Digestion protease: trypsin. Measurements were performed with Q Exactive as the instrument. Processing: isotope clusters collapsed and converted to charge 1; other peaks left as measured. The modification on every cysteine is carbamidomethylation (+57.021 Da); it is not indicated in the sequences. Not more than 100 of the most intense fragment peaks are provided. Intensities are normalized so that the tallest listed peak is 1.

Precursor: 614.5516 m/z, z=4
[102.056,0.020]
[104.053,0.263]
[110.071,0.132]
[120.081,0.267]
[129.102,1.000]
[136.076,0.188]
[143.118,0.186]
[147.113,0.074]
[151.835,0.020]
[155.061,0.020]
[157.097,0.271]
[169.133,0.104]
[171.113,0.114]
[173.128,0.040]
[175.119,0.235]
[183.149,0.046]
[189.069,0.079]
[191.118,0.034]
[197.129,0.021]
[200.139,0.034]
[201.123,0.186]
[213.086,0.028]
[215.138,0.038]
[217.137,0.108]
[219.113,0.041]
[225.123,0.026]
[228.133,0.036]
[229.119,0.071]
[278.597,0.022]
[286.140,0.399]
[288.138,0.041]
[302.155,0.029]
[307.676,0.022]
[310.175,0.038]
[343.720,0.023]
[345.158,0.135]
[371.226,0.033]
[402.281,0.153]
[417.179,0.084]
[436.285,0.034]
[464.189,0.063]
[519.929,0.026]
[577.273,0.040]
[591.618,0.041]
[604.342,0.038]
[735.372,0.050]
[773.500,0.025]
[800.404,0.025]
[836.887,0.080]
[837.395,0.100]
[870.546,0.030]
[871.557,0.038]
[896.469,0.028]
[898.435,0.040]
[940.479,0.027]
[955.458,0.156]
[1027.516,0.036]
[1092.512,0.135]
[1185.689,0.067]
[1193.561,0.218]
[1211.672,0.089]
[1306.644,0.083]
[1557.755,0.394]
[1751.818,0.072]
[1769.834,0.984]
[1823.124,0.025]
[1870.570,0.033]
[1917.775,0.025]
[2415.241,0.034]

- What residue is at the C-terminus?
  Arginine, R.

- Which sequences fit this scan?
  1. [Carbamyl]-IMGLDLPDGGHLTHGYMSDVKR: 90%

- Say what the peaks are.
  imm(M) (104.053), imm(H) (110.071), a1 (129.102), imm(Y) (136.076), int(GL-CO) (143.118), b1 (157.097), int(GL) (171.113), y1 (175.119), int(MG) (189.069), int(LT-H2O) (197.129), int(LD-CO) (201.123), int(PD) (213.086), int(LT) (215.138), int(LD) (229.119), int(GLD) (286.140), b2 (288.138), int(MGL) (302.155), b3 (345.158), y3 (402.281), int(MGLD) (417.179), int(PDGGH) (464.189), b15^3 (519.929), int(PDGGHL) (577.273), y5 (604.342), y6 (735.372), y15^2 (836.887), y15^2 isotope (837.395), b8 (898.435), b9 (955.458), y9 (1092.512), y10 (1193.561), y11 (1306.644), b15 (1557.755), y16-H2O (1751.818), y16 (1769.834)

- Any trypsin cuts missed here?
  Missed cleavages: 1; C-terminal to K21.